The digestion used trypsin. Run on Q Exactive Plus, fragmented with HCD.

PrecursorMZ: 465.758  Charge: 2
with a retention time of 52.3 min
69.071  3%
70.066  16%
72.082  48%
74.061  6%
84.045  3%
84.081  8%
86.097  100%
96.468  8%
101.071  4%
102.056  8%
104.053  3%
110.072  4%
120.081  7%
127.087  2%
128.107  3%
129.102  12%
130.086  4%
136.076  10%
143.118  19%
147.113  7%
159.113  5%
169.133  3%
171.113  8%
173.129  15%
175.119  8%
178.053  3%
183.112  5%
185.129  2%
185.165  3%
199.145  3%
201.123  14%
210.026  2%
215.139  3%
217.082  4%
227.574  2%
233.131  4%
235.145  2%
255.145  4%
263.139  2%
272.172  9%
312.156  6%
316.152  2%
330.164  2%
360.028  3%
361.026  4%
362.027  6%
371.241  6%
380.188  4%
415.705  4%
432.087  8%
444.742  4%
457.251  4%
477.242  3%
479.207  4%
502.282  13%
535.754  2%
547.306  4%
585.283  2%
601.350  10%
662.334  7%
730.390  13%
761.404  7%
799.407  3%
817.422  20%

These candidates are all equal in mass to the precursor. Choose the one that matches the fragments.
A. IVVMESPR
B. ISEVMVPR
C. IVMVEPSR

B, sequence ISEVMVPR.

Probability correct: 0.99
Marked peaks: 70.066 is P immonium, 72.082 is V immonium, 84.045 is E-H2O immonium, 86.097 is L/I immonium, 102.056 is E immonium, 104.053 is M immonium, 173.129 is a2, 175.119 is y1, 183.112 is b2-H2O, 201.123 is b2, 217.082 is int. SE, 255.145 is y2-NH3, 272.172 is y2, 312.156 is b3-H2O, 316.152 is int. SEV, 330.164 is b3, 371.241 is y3, 502.282 is y4, 601.350 is y5, 730.390 is y6, 799.407 is y7-H2O, 817.422 is y7